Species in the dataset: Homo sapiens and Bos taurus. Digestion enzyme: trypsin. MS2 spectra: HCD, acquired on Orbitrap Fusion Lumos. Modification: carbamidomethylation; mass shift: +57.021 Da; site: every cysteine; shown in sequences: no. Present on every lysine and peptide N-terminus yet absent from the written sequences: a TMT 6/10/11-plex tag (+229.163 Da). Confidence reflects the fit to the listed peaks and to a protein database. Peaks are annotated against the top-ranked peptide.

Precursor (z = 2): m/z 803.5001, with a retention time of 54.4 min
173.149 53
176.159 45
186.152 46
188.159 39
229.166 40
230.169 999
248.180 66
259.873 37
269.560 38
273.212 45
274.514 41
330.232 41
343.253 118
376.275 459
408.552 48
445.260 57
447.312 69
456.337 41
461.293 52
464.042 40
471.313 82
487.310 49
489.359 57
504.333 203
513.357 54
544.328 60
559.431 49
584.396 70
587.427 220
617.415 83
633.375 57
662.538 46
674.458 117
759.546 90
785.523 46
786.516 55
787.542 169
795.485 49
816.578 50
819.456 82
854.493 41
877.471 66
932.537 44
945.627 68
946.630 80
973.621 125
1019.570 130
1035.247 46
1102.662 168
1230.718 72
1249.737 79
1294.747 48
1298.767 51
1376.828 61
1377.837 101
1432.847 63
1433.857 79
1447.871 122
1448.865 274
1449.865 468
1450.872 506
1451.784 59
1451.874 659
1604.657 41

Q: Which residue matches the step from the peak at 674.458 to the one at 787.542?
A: For a gap of 113.084, the match is leucine or isoleucine (L/I), with residue mass 113.084.

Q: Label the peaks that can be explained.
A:
cleaved tag 230.169
y1 376.275
b4++ 487.310
y2 504.333
a1 559.431
b1 587.427
y3 633.375
b2 674.458
a3 759.546
b3 787.542
y4 819.456
y5 932.537
a4 945.627
a4 isotope 946.630
b4 973.621
y6 1019.570
b5 1102.662
b6 1230.718

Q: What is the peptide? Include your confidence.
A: KSLWEQK
How sure: 99%

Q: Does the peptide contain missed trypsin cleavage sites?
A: 1 missed: after K1.

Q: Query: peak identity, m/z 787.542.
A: m/z 787.542 corresponds to b3, i.e. the first 3 residues (KSL), charge 1+.

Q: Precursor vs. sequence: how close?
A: Computed m/z 803.5002, giving -0.1 ppm error.

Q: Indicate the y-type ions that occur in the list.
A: y1, y2, y3, y4, y5 and y6.